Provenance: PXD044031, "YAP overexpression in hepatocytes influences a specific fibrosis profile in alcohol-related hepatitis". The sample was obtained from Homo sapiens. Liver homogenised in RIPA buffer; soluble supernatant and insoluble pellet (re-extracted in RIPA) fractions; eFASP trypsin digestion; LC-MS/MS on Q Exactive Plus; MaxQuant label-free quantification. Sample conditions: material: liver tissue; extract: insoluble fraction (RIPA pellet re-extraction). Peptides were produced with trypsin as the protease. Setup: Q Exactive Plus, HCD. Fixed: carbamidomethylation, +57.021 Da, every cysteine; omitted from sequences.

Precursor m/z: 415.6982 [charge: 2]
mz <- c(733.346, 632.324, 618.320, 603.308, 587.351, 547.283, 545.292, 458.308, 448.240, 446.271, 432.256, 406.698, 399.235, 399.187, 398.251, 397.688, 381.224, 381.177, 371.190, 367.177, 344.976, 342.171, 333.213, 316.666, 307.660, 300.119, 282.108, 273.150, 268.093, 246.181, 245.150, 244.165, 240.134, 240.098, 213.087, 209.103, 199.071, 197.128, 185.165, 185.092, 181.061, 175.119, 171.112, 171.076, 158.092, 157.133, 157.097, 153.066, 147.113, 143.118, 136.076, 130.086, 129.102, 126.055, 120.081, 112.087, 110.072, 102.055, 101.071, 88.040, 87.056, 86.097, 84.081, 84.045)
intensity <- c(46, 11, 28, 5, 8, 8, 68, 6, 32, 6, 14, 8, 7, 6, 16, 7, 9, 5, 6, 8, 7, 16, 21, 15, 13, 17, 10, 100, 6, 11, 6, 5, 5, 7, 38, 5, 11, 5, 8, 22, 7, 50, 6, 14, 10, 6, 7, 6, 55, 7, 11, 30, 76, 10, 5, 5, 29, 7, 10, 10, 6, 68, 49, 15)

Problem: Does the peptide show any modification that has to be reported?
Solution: Yes. Modification(s): cyclisation to pyroglutamate on the N-terminus.

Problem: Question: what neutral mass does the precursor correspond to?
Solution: That works out to 829.382 Da: (m/z − 1.00728) × 2.

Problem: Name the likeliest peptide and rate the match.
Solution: [Gln->pyro-Glu]-QSSPDSVK, probability 99%

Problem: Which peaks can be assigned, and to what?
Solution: 84.045 = a1, 84.081 = K-NH3 immonium, 88.040 = D immonium, 101.071 = Q immonium, 129.102 = y1-H2O, 130.086 = y1-NH3, 147.113 = y1, 171.076 = a2, 181.061 = b2-H2O, 199.071 = b2, 246.181 = y2, 268.093 = b3-H2O, 273.150 = y5^2, 282.108 = int(SPD-H2O), 300.119 = int(SPD), 307.660 = y6-H2O^2, 316.666 = y6^2, 333.213 = y3, 399.187 = int(PDSV), 448.240 = y4, 545.292 = y5, 632.324 = y6

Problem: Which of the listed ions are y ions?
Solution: y1, y2, y3, y4, y5 and y6.